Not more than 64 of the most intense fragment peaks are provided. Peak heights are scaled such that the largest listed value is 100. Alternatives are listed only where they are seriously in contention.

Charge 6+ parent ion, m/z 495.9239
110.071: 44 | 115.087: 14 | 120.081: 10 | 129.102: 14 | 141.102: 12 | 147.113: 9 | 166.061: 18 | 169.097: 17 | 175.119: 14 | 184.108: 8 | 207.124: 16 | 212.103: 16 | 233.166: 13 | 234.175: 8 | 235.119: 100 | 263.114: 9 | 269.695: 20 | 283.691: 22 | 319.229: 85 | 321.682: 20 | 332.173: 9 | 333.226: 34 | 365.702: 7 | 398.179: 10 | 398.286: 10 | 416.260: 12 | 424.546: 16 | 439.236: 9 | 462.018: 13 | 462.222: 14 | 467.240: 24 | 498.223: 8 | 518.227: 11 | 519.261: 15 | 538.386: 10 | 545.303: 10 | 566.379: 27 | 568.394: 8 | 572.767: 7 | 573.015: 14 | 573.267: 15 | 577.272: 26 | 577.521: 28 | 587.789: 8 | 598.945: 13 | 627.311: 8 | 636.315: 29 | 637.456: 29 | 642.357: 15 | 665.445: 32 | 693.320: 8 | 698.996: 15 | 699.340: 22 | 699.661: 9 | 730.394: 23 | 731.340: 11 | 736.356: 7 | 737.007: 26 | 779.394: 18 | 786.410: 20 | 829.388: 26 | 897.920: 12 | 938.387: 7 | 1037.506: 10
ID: RKIPAVPNGTAAHGEAEPHGGHSGPELQR
Estimated probability: 0.99
Theoretical neutral mass: 2969.4968 Da | Backbone bonds with an ion: 16 of 28 | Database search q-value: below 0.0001 | Residues the ladder does not order: R1-I3, P4-A5, G9-A12, G14-E15, A16-E17, G20-H22, S23-G24, L27-Q28
What each peak is:
  110.071 imm H
  175.119 y1
  283.691 b5++
  321.682 y5++
  333.226 b6++
  398.286 b3
  416.260 y3
  424.546 y12+++
  519.261 y10++
  538.386 a5
  545.303 y4
  566.379 b5
  587.789 y11++
  598.945 y17+++
  627.311 y12-H2O++
  636.315 y12++
  642.357 y5
  665.445 b6
  698.996 y21+++
  736.356 y14++
  737.007 y22+++
  786.410 y7
  829.388 y16++
  897.920 y17++
  1037.506 y10

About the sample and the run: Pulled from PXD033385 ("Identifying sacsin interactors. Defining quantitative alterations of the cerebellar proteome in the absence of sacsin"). Species in the dataset: Homo sapiens and Mus musculus. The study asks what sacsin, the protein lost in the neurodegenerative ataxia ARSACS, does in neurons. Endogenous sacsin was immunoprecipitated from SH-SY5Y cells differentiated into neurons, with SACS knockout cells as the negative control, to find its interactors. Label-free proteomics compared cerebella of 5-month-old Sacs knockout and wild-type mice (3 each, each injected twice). The sample: strain: C57BL/6; material: cerebellum; genotype: wild type; extract: whole tissue lysate (8 M urea); method: Orbitrap Exploris 480. Digest: trypsin. Method used for fragmentation: HCD.